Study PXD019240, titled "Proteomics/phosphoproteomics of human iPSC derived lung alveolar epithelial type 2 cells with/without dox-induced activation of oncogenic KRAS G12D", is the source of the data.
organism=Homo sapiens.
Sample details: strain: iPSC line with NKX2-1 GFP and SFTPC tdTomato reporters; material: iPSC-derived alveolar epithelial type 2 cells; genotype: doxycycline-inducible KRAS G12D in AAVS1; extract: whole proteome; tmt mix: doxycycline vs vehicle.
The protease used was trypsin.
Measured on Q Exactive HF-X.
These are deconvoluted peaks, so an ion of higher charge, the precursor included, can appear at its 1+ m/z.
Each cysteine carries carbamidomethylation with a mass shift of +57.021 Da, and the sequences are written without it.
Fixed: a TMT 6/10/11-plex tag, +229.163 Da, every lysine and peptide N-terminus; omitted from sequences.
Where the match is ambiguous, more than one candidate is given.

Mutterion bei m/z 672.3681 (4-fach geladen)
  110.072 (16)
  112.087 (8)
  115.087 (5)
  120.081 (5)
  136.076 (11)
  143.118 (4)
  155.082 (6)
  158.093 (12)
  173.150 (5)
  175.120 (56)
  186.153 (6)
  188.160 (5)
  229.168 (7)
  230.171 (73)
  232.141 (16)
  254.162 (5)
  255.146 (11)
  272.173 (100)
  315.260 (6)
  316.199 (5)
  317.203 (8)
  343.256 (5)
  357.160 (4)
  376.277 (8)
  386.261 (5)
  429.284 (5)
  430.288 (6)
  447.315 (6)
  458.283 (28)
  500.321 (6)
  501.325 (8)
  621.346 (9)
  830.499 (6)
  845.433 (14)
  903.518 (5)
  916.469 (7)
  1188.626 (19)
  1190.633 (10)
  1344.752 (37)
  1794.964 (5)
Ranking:
1. IDYPPEFHQRPGYLKDPR | fairly high
Molecular formula: C119[13C]8H190N30[15N]2O32
Error: -0.0 ppm
Bonds covered: 5 of 17
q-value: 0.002
Protein: YTH domain-containing protein 1 (YTHDC1, Q96MU7)
Protein's organism: Homo sapiens
Stretches of unproven order: P4-D16
Peak assignments:
272.173 y2
230.171 tag ion
175.120 y1
458.283 b2
110.072 immonium H
158.093 y1-NH3
136.076 immonium Y
255.146 y2-NH3
621.346 b3
112.087 immonium R-NH3
430.288 a2
155.082 int. PG
315.260 a1
343.256 b1
120.081 immonium F
254.162 y2-H2O
903.518 int. PGYLKD